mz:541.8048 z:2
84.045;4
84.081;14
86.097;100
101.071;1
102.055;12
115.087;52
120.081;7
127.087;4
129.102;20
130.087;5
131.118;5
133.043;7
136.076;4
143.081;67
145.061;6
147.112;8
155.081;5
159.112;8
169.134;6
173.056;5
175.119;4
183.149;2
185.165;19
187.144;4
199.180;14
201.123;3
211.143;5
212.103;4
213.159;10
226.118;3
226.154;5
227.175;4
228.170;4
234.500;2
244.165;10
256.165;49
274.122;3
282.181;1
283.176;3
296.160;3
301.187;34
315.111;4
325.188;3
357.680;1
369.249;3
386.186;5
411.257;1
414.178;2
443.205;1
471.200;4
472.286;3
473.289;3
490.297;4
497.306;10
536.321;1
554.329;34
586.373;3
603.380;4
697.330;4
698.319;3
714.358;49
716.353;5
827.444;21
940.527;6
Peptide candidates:
#1 (+43.01)-VLLC(+57.02)GPVGPK (0.99)
Mods: carbamylation on the N-terminus and carbamidomethylation on C4
Chemical formula: C48H83N13O13S
Theoretical neutral mass: 1081.5954 Da
Intensity explained: 77%
Cleavages seen: 8 of 9
Taxon: Homo sapiens
Neutral mass: 1081.595 Da
Order not fixed by the main ion series: P6-V7
Annotated peaks: 86.097: imm L/I | 143.081: b1 | 115.087: a1 | 714.358: y7 | 256.165: b2 | 554.329: y6 | 301.187: y3 | 827.444: y8 | 129.102: y1-H2O | 84.081: imm K-NH3 | 199.180: internal LL-CO | 497.306: y5 | 244.165: y2 | 147.112: y1 | 133.043: imm C(cam) | 940.527: y9 | 130.087: y1-NH3 | 226.154: y2-H2O | 155.081: internal GP | 227.175: internal LL | 127.087: internal GP-CO | 228.170: a2 | 315.111: internal C(+57.02)GP | 697.330: y7-NH3 | 369.249: b3 | 274.122: internal LC(+57.02) | 283.176: y3-H2O | 414.178: internal C(+57.02)GPV | 357.680: y7++

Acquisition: Organism of origin: Homo sapiens. Recorded for this sample: material: lung tissue; clinical group: lung squamous cell carcinoma tumor; method: label-free LC-MS/MS, Q Exactive, basic reversed-phase fractionation; fraction: bRPLC fraction 12. The proteins had been digested by trypsin. Spectra were acquired by HCD fragmentation.